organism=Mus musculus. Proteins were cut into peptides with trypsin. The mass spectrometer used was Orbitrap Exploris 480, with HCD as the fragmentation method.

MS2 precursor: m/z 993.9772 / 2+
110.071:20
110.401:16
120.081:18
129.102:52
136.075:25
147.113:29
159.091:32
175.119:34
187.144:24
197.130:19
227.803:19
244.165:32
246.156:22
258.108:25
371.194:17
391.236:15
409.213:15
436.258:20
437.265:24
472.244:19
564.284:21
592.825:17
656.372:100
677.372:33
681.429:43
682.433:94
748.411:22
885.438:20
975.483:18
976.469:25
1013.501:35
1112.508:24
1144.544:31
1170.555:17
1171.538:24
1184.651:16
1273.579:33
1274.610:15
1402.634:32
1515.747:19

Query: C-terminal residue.
Arginine, R.

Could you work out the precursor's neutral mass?
1985.940 Da, found by subtracting 1.00728 from the m/z and multiplying the difference by 2.

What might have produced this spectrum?
#1 TLQELEEMQNDPEAIAR	99%

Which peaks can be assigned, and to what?
175.119	y1
246.156	y2
656.372	y6
885.438	y8
1013.501	y9
1144.544	y10
1273.579	y11
1402.634	y12
472.244	b4
197.130	b2-H2O
187.144	a2
371.194	internal LQE

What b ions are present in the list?
b4.

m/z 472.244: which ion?
m/z 472.244 is due to b4, that is, the first 4 residues (TLQE), charge 1+.